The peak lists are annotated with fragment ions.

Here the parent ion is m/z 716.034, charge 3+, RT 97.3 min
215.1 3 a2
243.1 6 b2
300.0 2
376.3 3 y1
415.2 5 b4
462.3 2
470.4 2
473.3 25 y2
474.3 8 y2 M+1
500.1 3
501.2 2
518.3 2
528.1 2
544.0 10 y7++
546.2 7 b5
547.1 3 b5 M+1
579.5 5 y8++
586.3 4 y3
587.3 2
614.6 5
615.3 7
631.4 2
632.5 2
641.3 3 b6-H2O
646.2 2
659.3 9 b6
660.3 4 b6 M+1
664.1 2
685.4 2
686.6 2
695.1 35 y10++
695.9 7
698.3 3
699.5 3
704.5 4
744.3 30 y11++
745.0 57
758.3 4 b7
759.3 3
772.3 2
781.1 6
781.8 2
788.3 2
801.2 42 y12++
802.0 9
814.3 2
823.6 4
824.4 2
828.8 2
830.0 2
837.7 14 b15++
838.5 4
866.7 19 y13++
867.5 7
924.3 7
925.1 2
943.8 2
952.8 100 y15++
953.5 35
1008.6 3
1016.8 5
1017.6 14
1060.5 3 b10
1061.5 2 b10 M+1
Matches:
  IEGDMIVC[+57.0215]AAYAHELPK[+229.1629], 0.99
PTMs: carbamidomethylation on C8 and a TMT 6/10/11-plex tag on K17; Calculated monoisotopic mass: 2145.0801 Da; Protein match: Large ribosomal subunit protein uL18 (RPL5, P46777); Species: Homo sapiens; Measured neutral mass: 2145.080 Da

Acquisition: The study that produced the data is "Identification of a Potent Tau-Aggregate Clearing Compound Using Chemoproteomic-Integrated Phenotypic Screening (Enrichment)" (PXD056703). Derived from Homo sapiens. Sample conditions: strain: SH-SY5Y; material: cell lysate; extract: streptavidin enrichment of probe-labelled proteins. Peptides were produced with trypsin as the protease. The fragmentation method was CID, and the measurements were made on Orbitrap Fusion Lumos. Fragment m/z values are accurate only to about 0.5.